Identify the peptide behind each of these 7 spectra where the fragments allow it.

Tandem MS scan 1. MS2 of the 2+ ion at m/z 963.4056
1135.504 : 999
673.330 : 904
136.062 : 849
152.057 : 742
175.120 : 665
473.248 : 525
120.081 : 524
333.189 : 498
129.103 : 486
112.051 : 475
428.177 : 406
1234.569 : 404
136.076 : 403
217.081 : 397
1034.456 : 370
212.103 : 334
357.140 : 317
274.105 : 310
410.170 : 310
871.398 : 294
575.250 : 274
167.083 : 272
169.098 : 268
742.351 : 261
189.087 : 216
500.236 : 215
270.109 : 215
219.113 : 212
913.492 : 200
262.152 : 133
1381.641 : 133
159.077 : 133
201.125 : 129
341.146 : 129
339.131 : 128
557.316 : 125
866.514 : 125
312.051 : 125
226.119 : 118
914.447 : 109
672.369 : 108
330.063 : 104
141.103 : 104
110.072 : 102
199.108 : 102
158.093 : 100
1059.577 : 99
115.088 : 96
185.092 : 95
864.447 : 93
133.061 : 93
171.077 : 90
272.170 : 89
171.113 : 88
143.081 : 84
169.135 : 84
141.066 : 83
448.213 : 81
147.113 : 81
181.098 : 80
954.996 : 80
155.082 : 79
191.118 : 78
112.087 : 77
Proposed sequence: SEGTAFVTYES(+79.97)PQDASR isolated at M+1
Chance of being right: 0.90
Monoisotopic mass: 1923.7888 Da; Share of listed intensity explained: 54%; Protein match: RRM domain-containing protein (NCU07421, Q7S1F3); Neutral mass: 1924.797 Da (M+1 peak); Stretches of unproven order: S1-E2, T4-S11, P12-Q13
Annotated peaks:
1135.504 : 999 <y10-H3PO4>
673.330 : 904 <y6>
136.062 : 849 <unassigned>
152.057 : 742 <unassigned>
175.120 : 665 <y1>
473.248 : 525 <unassigned>
120.081 : 524 <imm. F>
333.189 : 498 <y3>
129.103 : 486 <unassigned>
112.051 : 475 <unassigned>
428.177 : 406 <b5-H2O>
1234.569 : 404 <y11-H3PO4>
136.076 : 403 <imm. Y>
217.081 : 397 <b2>
1034.456 : 370 <y9-H3PO4>
212.103 : 334 <unassigned>
357.140 : 317 <b4-H2O>
274.105 : 310 <b3>
410.170 : 310 <unassigned>
871.398 : 294 <y8-H3PO4>
575.250 : 274 <b6-H2O>
167.083 : 272 <unassigned>
169.098 : 268 <unassigned>
742.351 : 261 <y7-H3PO4>
189.087 : 216 <a2>
500.236 : 215 <unassigned>
270.109 : 215 <unassigned>
219.113 : 212 <int(AF)>
913.492 : 200 <unassigned>
262.152 : 133 <y2>
1381.641 : 133 <y12-H3PO4>
159.077 : 133 <int(GT)>
201.125 : 129 <int(VT)>
341.146 : 129 <int(PQD)>
339.131 : 128 <unassigned>
557.316 : 125 <unassigned>
866.514 : 125 <unassigned>
312.051 : 125 <unassigned>
226.119 : 118 <int(PQ)>
914.447 : 109 <unassigned>
672.369 : 108 <unassigned>
330.063 : 104 <unassigned>
141.103 : 104 <unassigned>
110.072 : 102 <unassigned>
199.108 : 102 <unassigned>
158.093 : 100 <y1-NH3>
1059.577 : 99 <unassigned>
115.088 : 96 <unassigned>
185.092 : 95 <unassigned>
864.447 : 93 <unassigned>
133.061 : 93 <unassigned>
171.077 : 90 <unassigned>
272.170 : 89 <unassigned>
171.113 : 88 <unassigned>
143.081 : 84 <unassigned>
169.135 : 84 <unassigned>
141.066 : 83 <int(GT-H2O)>
448.213 : 81 <y4>
147.113 : 81 <unassigned>
181.098 : 80 <unassigned>
954.996 : 80 <unassigned>
155.082 : 79 <unassigned>
191.118 : 78 <int(AF-CO)>
112.087 : 77 <imm. R-NH3>

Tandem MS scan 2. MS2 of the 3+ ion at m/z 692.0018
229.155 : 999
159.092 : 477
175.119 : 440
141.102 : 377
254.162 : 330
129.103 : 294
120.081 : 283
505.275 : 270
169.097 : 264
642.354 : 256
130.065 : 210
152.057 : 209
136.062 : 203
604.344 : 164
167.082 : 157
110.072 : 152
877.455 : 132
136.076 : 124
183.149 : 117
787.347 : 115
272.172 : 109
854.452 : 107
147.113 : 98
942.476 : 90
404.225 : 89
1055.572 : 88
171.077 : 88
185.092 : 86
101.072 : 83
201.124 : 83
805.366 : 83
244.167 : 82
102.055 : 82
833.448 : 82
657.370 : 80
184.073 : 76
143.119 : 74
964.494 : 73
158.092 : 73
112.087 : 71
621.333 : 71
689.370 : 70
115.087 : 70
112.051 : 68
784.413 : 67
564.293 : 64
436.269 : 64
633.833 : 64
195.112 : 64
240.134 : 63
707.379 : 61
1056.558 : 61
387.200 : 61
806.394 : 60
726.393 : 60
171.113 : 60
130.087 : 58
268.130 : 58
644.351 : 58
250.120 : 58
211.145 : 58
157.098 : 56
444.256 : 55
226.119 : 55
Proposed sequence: RPSLTST(+79.97)PSTSWSVTSAAR isolated at M+2
Chance of being right: 0.65
Alternatives: RPS(+79.97)LTSTPSTSWSVTSAAR isolated at M+2, probability 0.10; RPSLTSTPS(+79.97)TSWSVTSAAR isolated at M+2, probability 0.05; none of these, probability 0.20
Neutral mass: 2072.984 Da (M+2 peak)
Annotated peaks, taking the likeliest candidate:
229.155 : 999 <unassigned>
159.092 : 477 <imm. W>
175.119 : 440 <y1>
141.102 : 377 <unassigned>
254.162 : 330 <b2>
129.103 : 294 <unassigned>
120.081 : 283 <unassigned>
505.275 : 270 <y5>
169.097 : 264 <unassigned>
642.354 : 256 <b6>
130.065 : 210 <unassigned>
152.057 : 209 <unassigned>
136.062 : 203 <unassigned>
604.344 : 164 <y6>
167.082 : 157 <unassigned>
110.072 : 152 <unassigned>
877.455 : 132 <y8>
136.076 : 124 <unassigned>
183.149 : 117 <unassigned>
787.347 : 115 <unassigned>
272.172 : 109 <unassigned>
854.452 : 107 <unassigned>
147.113 : 98 <unassigned>
942.476 : 90 <unassigned>
404.225 : 89 <y4>
1055.572 : 88 <unassigned>
171.077 : 88 <unassigned>
185.092 : 86 <unassigned>
101.072 : 83 <unassigned>
201.124 : 83 <unassigned>
805.366 : 83 <b7-H2O>
244.167 : 82 <unassigned>
102.055 : 82 <unassigned>
833.448 : 82 <unassigned>
657.370 : 80 <unassigned>
184.073 : 76 <unassigned>
143.119 : 74 <unassigned>
964.494 : 73 <y9>
158.092 : 73 <y1-NH3>
112.087 : 71 <imm. R-NH3>
621.333 : 71 <unassigned>
689.370 : 70 <unassigned>
115.087 : 70 <unassigned>
112.051 : 68 <unassigned>
784.413 : 67 <unassigned>
564.293 : 64 <unassigned>
436.269 : 64 <b4-H2O>
633.833 : 64 <unassigned>
195.112 : 64 <unassigned>
240.134 : 63 <unassigned>
707.379 : 61 <unassigned>
1056.558 : 61 <unassigned>
387.200 : 61 <y4-NH3>
806.394 : 60 <unassigned>
726.393 : 60 <unassigned>
171.113 : 60 <unassigned>
130.087 : 58 <unassigned>
268.130 : 58 <unassigned>
644.351 : 58 <unassigned>
250.120 : 58 <unassigned>
211.145 : 58 <unassigned>
157.098 : 56 <unassigned>
444.256 : 55 <unassigned>
226.119 : 55 <unassigned>

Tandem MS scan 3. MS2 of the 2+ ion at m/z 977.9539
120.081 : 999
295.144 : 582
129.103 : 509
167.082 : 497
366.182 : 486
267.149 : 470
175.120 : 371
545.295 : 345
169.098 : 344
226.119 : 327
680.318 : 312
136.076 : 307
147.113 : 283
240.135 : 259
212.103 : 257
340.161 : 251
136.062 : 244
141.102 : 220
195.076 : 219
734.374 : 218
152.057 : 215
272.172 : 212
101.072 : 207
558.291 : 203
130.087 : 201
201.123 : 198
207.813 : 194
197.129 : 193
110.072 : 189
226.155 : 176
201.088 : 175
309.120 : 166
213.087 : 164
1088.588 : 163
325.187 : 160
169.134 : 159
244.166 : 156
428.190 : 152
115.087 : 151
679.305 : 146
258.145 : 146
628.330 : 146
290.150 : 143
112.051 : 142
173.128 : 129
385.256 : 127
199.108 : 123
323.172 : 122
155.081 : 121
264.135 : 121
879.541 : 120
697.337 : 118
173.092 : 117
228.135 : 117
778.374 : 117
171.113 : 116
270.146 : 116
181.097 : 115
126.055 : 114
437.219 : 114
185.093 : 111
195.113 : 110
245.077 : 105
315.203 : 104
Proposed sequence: FFAAYGGSLQVST(+79.97)PTAEK isolated at M+1
Chance of being right: 0.60
Alternatives: FFAAYGGSLQVS(+79.97)TPTAEK isolated at M+1, probability 0.05; none of these, probability 0.35
Neutral mass: 1953.893 Da (M+1 peak)
Annotated peaks, taking the likeliest candidate:
120.081 : 999 <imm. F>
295.144 : 582 <b2>
129.103 : 509 <y1-H2O>
167.082 : 497 <unassigned>
366.182 : 486 <b3>
267.149 : 470 <a2>
175.120 : 371 <unassigned>
545.295 : 345 <y5>
169.098 : 344 <unassigned>
226.119 : 327 <unassigned>
680.318 : 312 <unassigned>
136.076 : 307 <imm. Y>
147.113 : 283 <y1>
240.135 : 259 <unassigned>
212.103 : 257 <unassigned>
340.161 : 251 <unassigned>
136.062 : 244 <unassigned>
141.102 : 220 <unassigned>
195.076 : 219 <unassigned>
734.374 : 218 <unassigned>
152.057 : 215 <unassigned>
272.172 : 212 <unassigned>
101.072 : 207 <imm. Q>
558.291 : 203 <unassigned>
130.087 : 201 <y1-NH3>
201.123 : 198 <unassigned>
207.813 : 194 <unassigned>
197.129 : 193 <unassigned>
110.072 : 189 <unassigned>
226.155 : 176 <unassigned>
201.088 : 175 <unassigned>
309.120 : 166 <unassigned>
213.087 : 164 <unassigned>
1088.588 : 163 <unassigned>
325.187 : 160 <unassigned>
169.134 : 159 <unassigned>
244.166 : 156 <unassigned>
428.190 : 152 <unassigned>
115.087 : 151 <unassigned>
679.305 : 146 <unassigned>
258.145 : 146 <y2-H2O>
628.330 : 146 <y6-H3PO4>
290.150 : 143 <int(FAA)>
112.051 : 142 <unassigned>
173.128 : 129 <unassigned>
385.256 : 127 <unassigned>
199.108 : 123 <unassigned>
323.172 : 122 <unassigned>
155.081 : 121 <unassigned>
264.135 : 121 <unassigned>
879.541 : 120 <unassigned>
697.337 : 118 <unassigned>
173.092 : 117 <unassigned>
228.135 : 117 <unassigned>
778.374 : 117 <unassigned>
171.113 : 116 <unassigned>
270.146 : 116 <int(PTA)>
181.097 : 115 <unassigned>
126.055 : 114 <unassigned>
437.219 : 114 <b4>
185.093 : 111 <unassigned>
195.113 : 110 <unassigned>
245.077 : 105 <unassigned>
315.203 : 104 <unassigned>

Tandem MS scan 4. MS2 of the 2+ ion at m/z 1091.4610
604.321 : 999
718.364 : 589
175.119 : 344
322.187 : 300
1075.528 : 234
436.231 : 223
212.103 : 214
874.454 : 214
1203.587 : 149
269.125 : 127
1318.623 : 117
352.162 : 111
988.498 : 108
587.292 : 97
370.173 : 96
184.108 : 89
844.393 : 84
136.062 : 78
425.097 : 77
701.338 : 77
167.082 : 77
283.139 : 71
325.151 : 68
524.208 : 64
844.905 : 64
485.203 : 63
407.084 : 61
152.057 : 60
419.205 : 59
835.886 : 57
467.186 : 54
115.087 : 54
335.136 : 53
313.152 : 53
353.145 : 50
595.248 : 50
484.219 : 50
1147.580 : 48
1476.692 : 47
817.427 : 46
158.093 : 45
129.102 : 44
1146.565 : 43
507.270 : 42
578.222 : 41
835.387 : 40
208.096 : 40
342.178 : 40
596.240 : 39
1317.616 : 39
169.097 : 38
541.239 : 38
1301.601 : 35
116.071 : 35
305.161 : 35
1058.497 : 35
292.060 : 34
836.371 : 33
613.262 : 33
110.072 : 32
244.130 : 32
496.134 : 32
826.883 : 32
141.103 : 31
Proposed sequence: C(+47.98)GTDAPNGTNGASNGVNPANFR
Chance of being right: 0.85
Alternatives: none of these, probability 0.15
Monoisotopic mass: 2180.9141 Da; Mass error: -3.1 ppm; Share of listed intensity explained: 74%; Protein match: homocitrate synthase (lys-5, V5IKX8); Neutral mass: 2180.907 Da; Stretches of unproven order: C1-D4, P6-N10
Annotated peaks:
604.321 : 999 <y5>
718.364 : 589 <y6>
175.119 : 344 <y1>
322.187 : 300 <y2>
1075.528 : 234 <y10>
436.231 : 223 <y3>
212.103 : 214 <int(PN)>
874.454 : 214 <y8>
1203.587 : 149 <y12>
269.125 : 127 <int(PNG)>
1318.623 : 117 <unassigned>
352.162 : 111 <unassigned>
988.498 : 108 <y9>
587.292 : 97 <y5-NH3>
370.173 : 96 <int(PNGT)>
184.108 : 89 <int(PN-CO)>
844.393 : 84 <unassigned>
136.062 : 78 <unassigned>
425.097 : 77 <b4>
701.338 : 77 <y6-NH3>
167.082 : 77 <unassigned>
283.139 : 71 <int(APN)>
325.151 : 68 <unassigned>
524.208 : 64 <unassigned>
844.905 : 64 <unassigned>
485.203 : 63 <unassigned>
407.084 : 61 <b4-H2O>
152.057 : 60 <unassigned>
419.205 : 59 <y3-NH3>
835.886 : 57 <y17-NH3++ 13C>
467.186 : 54 <unassigned>
115.087 : 54 <unassigned>
335.136 : 53 <unassigned>
313.152 : 53 <unassigned>
353.145 : 50 <unassigned>
595.248 : 50 <unassigned>
484.219 : 50 <int(PNGTN)>
1147.580 : 48 <unassigned>
1476.692 : 47 <unassigned>
817.427 : 46 <y7>
158.093 : 45 <y1-NH3>
129.102 : 44 <unassigned>
1146.565 : 43 <y11>
507.270 : 42 <y4>
578.222 : 41 <unassigned>
835.387 : 40 <y17-NH3++>
208.096 : 40 <unassigned>
342.178 : 40 <unassigned>
596.240 : 39 <unassigned>
1317.616 : 39 <unassigned>
169.097 : 38 <int(AP)>
541.239 : 38 <int(PNGTNG)>
1301.601 : 35 <unassigned>
116.071 : 35 <unassigned>
305.161 : 35 <y2-NH3>
1058.497 : 35 <y10-NH3>
292.060 : 34 <b3-H2O>
836.371 : 33 <unassigned>
613.262 : 33 <unassigned>
110.072 : 32 <unassigned>
244.130 : 32 <unassigned>
496.134 : 32 <b5>
826.883 : 32 <unassigned>
141.103 : 31 <int(AP-CO)>

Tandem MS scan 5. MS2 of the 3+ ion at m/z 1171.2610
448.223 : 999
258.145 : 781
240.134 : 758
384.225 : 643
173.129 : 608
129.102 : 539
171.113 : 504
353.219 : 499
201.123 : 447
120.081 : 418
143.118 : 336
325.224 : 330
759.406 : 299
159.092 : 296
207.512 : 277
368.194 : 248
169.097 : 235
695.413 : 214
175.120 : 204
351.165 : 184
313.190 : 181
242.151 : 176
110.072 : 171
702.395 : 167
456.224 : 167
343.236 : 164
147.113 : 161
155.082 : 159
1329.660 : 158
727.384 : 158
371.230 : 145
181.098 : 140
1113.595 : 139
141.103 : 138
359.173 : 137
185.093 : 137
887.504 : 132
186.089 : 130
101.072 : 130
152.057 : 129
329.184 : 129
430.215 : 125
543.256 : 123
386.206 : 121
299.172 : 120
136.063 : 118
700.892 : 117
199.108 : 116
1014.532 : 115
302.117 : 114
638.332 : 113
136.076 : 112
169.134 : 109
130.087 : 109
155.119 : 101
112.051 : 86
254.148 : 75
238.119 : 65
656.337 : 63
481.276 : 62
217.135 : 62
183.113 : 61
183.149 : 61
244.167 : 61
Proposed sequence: GLSIQPPFNSLASSLVSEPSS(+79.97)PSFIKPTIPGM(+15.99)K isolated at M+2
Chance of being right: 0.50
Alternatives: GLSIQPPFNSLASSLVSEPSSPS(+79.97)FIKPTIPGM(+15.99)K isolated at M+2, probability 0.20; GLSIQPPFNSLASSLVSEPS(+79.97)SPSFIKPTIPGM(+15.99)K isolated at M+2, probability 0.10; GLSIQPPFNSLASSLVS(+79.97)EPSSPSFIKPTIPGM(+15.99)K isolated at M+2, probability 0.05; none of these, probability 0.15
Protein match: protein-tyrosine-phosphatase (NCU06252, Q7SB61); Neutral mass: 3510.761 Da (M+2 peak)
Annotated peaks, taking the likeliest candidate:
448.223 : 999 <y4>
258.145 : 781 <b3>
240.134 : 758 <b3-H2O>
384.225 : 643 <y4-CH4SO>
173.129 : 608 <unassigned>
129.102 : 539 <y1-H2O>
171.113 : 504 <b2>
353.219 : 499 <b4-H2O>
201.123 : 447 <unassigned>
120.081 : 418 <imm. F>
143.118 : 336 <a2>
325.224 : 330 <unassigned>
759.406 : 299 <y7>
159.092 : 296 <unassigned>
207.512 : 277 <unassigned>
368.194 : 248 <unassigned>
169.097 : 235 <unassigned>
695.413 : 214 <y7-CH4SO>
175.120 : 204 <unassigned>
351.165 : 184 <unassigned>
313.190 : 181 <unassigned>
242.151 : 176 <unassigned>
110.072 : 171 <unassigned>
702.395 : 167 <unassigned>
456.224 : 167 <int(PPFN)>
343.236 : 164 <a4>
147.113 : 161 <y1>
155.082 : 159 <unassigned>
1329.660 : 158 <unassigned>
727.384 : 158 <unassigned>
371.230 : 145 <b4>
181.098 : 140 <unassigned>
1113.595 : 139 <unassigned>
141.103 : 138 <unassigned>
359.173 : 137 <int(PFN)>
185.093 : 137 <unassigned>
887.504 : 132 <y8>
186.089 : 130 <unassigned>
101.072 : 130 <imm. Q>
152.057 : 129 <unassigned>
329.184 : 129 <int(SIQ)>
430.215 : 125 <y4-H2O>
543.256 : 123 <int(PPFNS)>
386.206 : 121 <int(NSLA)>
299.172 : 120 <unassigned>
136.063 : 118 <unassigned>
700.892 : 117 <unassigned>
199.108 : 116 <unassigned>
1014.532 : 115 <unassigned>
302.117 : 114 <int(PGM(+15.99))>
638.332 : 113 <unassigned>
136.076 : 112 <unassigned>
169.134 : 109 <unassigned>
130.087 : 109 <y1-NH3>
155.119 : 101 <unassigned>
112.051 : 86 <unassigned>
254.148 : 75 <unassigned>
238.119 : 65 <unassigned>
656.337 : 63 <int(PPFNSL)>
481.276 : 62 <b5-H2O>
217.135 : 62 <unassigned>
183.113 : 61 <unassigned>
183.149 : 61 <unassigned>
244.167 : 61 <unassigned>

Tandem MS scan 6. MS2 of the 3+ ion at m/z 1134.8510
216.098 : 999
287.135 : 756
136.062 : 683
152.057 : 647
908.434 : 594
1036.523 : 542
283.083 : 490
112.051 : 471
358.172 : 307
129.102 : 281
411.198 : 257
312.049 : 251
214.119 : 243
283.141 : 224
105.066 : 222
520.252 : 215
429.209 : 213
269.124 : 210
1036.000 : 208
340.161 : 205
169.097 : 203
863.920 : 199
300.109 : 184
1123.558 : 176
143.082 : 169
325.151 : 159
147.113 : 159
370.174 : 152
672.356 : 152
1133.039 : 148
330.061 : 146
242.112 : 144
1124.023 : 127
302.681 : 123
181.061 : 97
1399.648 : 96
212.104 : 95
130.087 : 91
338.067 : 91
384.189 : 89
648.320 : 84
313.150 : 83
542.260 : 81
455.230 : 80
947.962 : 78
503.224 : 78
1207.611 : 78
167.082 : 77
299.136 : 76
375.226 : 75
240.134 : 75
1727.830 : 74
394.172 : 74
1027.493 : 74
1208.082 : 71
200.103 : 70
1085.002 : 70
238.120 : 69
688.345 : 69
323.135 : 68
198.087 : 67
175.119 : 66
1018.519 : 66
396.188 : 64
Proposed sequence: SQAAAASGASSPAPNAS(+79.97)PAPASSAYNKPYTGDVEK isolated at M+2
Chance of being right: 0.55
Alternatives: SQAAAASGASSPAPN(+0.98)AS(+79.97)PAPASSAYNKPYTGDVEK isolated at M+1, probability 0.15; SQAAAASGASS(+79.97)PAPNASPAPASSAYNKPYTGDVEK isolated at M+2, probability 0.10; none of these, probability 0.20
Protein match: Transcription elongation factor (NCU02563, Q7SHQ2); Neutral mass: 3401.531 Da (M+2 peak)
Annotated peaks, taking the likeliest candidate:
216.098 : 999 <b2>
287.135 : 756 <b3>
136.062 : 683 <unassigned>
152.057 : 647 <unassigned>
908.434 : 594 <y8>
1036.523 : 542 <y9>
283.083 : 490 <unassigned>
112.051 : 471 <unassigned>
358.172 : 307 <b4>
129.102 : 281 <y1-H2O>
411.198 : 257 <b5-H2O>
312.049 : 251 <unassigned>
214.119 : 243 <int(AAA)>
283.141 : 224 <int(APN)>
105.066 : 222 <unassigned>
520.252 : 215 <unassigned>
429.209 : 213 <b5>
269.124 : 210 <b3-H2O>
1036.000 : 208 <unassigned>
340.161 : 205 <b4-H2O>
169.097 : 203 <int(PA)>
863.920 : 199 <y16++>
300.109 : 184 <unassigned>
1123.558 : 176 <unassigned>
143.082 : 169 <int(AA)>
325.151 : 159 <unassigned>
147.113 : 159 <y1>
370.174 : 152 <unassigned>
672.356 : 152 <unassigned>
1133.039 : 148 <unassigned>
330.061 : 146 <unassigned>
242.112 : 144 <unassigned>
1124.023 : 127 <unassigned>
302.681 : 123 <unassigned>
181.061 : 97 <unassigned>
1399.648 : 96 <unassigned>
212.104 : 95 <int(PN)>
130.087 : 91 <y1-NH3>
338.067 : 91 <unassigned>
384.189 : 89 <unassigned>
648.320 : 84 <y6>
313.150 : 83 <unassigned>
542.260 : 81 <unassigned>
455.230 : 80 <unassigned>
947.962 : 78 <y18++>
503.224 : 78 <unassigned>
1207.611 : 78 <unassigned>
167.082 : 77 <unassigned>
299.136 : 76 <unassigned>
375.226 : 75 <y3>
240.134 : 75 <int(APA)>
1727.830 : 74 <unassigned>
394.172 : 74 <unassigned>
1027.493 : 74 <unassigned>
1208.082 : 71 <unassigned>
200.103 : 70 <int(QA)>
1085.002 : 70 <unassigned>
238.120 : 69 <unassigned>
688.345 : 69 <unassigned>
323.135 : 68 <unassigned>
198.087 : 67 <b2-H2O>
175.119 : 66 <unassigned>
1018.519 : 66 <y9-H2O>
396.188 : 64 <unassigned>

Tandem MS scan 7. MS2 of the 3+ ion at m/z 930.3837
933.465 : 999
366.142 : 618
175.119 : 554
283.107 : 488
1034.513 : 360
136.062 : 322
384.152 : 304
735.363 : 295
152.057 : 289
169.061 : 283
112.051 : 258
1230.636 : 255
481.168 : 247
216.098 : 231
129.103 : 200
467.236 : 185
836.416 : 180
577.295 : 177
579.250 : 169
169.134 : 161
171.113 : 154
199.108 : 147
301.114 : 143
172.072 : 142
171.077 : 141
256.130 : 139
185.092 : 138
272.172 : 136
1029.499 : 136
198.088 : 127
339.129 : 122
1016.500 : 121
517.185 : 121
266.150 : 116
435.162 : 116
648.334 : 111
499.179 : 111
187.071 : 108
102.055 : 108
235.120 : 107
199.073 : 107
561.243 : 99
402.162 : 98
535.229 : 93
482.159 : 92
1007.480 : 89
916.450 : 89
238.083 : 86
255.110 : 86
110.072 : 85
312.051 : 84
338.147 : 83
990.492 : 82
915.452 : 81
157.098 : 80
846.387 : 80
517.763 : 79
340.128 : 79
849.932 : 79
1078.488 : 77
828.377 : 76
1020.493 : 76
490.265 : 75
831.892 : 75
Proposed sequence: EGNTDPSSTS(+79.97)HPTS(+79.97)PVTPTSASSLDR isolated at M+1
Chance of being right: 0.20
Alternatives: EGNTDPSS(+79.97)TSHPTS(+79.97)PVTPTSASSLDR isolated at M+1, probability 0.15; EGNTDPS(+79.97)STSHPTS(+79.97)PVTPTSASSLDR isolated at M+1, probability 0.10; EGNTDPSSTSHPT(+79.97)S(+79.97)PVTPTSASSLDR isolated at M+1, probability 0.10; none of these, probability 0.45
Neutral mass: 2788.129 Da (M+1 peak)
Annotated peaks, taking the likeliest candidate:
933.465 : 999 <y9>
366.142 : 618 <unassigned>
175.119 : 554 <y1>
283.107 : 488 <b3-H2O>
1034.513 : 360 <y10>
136.062 : 322 <unassigned>
384.152 : 304 <b4-H2O>
735.363 : 295 <y7>
152.057 : 289 <unassigned>
169.061 : 283 <b2-H2O>
112.051 : 258 <unassigned>
1230.636 : 255 <y12>
481.168 : 247 <unassigned>
216.098 : 231 <int(NT)>
129.103 : 200 <unassigned>
467.236 : 185 <y9++>
836.416 : 180 <y8>
577.295 : 177 <y5>
579.250 : 169 <unassigned>
169.134 : 161 <unassigned>
171.113 : 154 <int(PT-CO)>
199.108 : 147 <int(PT)>
301.114 : 143 <b3>
172.072 : 142 <int(GN)>
171.077 : 141 <unassigned>
256.130 : 139 <unassigned>
185.092 : 138 <int(PS)>
272.172 : 136 <unassigned>
1029.499 : 136 <unassigned>
198.088 : 127 <int(NT-H2O)>
339.129 : 122 <unassigned>
1016.500 : 121 <y10-H2O>
517.185 : 121 <b5>
266.150 : 116 <unassigned>
435.162 : 116 <unassigned>
648.334 : 111 <y6>
499.179 : 111 <b5-H2O>
187.071 : 108 <b2>
102.055 : 108 <a1>
235.120 : 107 <int(HP)>
199.073 : 107 <unassigned>
561.243 : 99 <unassigned>
402.162 : 98 <b4>
535.229 : 93 <unassigned>
482.159 : 92 <unassigned>
1007.480 : 89 <unassigned>
916.450 : 89 <y9-H2O 13C>
238.083 : 86 <unassigned>
255.110 : 86 <unassigned>
110.072 : 85 <imm. H>
312.051 : 84 <unassigned>
338.147 : 83 <unassigned>
990.492 : 82 <unassigned>
915.452 : 81 <y9-H2O>
157.098 : 80 <int(PS-CO)>
846.387 : 80 <unassigned>
517.763 : 79 <y10++>
340.128 : 79 <unassigned>
849.932 : 79 <unassigned>
1078.488 : 77 <unassigned>
828.377 : 76 <unassigned>
1020.493 : 76 <unassigned>
490.265 : 75 <y4>
831.892 : 75 <unassigned>

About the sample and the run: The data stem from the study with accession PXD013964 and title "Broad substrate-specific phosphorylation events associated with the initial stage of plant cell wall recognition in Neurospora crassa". In terms of species, the sample is from Neurospora crassa. Enzymatic digestion was performed using trypsin. MS instrument: Q Exactive.